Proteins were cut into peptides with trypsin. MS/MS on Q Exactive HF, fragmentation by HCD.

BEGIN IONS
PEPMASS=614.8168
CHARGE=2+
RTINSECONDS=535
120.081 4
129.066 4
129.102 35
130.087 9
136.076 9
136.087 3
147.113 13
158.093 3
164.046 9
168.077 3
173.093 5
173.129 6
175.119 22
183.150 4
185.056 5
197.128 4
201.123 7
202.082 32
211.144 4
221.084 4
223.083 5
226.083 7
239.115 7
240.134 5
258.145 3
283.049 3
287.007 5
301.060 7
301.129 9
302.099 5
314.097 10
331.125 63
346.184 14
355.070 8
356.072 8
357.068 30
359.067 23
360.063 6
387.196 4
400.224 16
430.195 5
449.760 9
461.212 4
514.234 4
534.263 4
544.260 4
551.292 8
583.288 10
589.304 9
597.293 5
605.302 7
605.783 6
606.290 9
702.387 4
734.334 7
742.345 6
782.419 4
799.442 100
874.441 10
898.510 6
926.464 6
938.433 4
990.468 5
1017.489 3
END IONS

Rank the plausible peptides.
* SNEVPIKDNGR (99%)

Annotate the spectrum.
158.093 is y1-NH3; 175.119 is y1; 183.150 is int. PI-CO; 185.056 is b2-NH3; 197.128 is int. VP; 202.082 is b2; 211.144 is int. PI; 314.097 is b3-NH3; 331.125 is b3; 346.184 is y3; 400.224 is y7++; 430.195 is b4; 449.760 is y8++; 461.212 is y4; 589.304 is y5; 702.387 is y6; 782.419 is y7-NH3; 799.442 is y7; 898.510 is y8

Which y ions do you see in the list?
y1, y3, y4, y5, y6, y7 and y8.

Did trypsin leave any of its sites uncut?
Number missed: 1, directly after K7.

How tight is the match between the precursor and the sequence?
Taking 614.8177 as the calculated m/z, the error equals -1.4 ppm.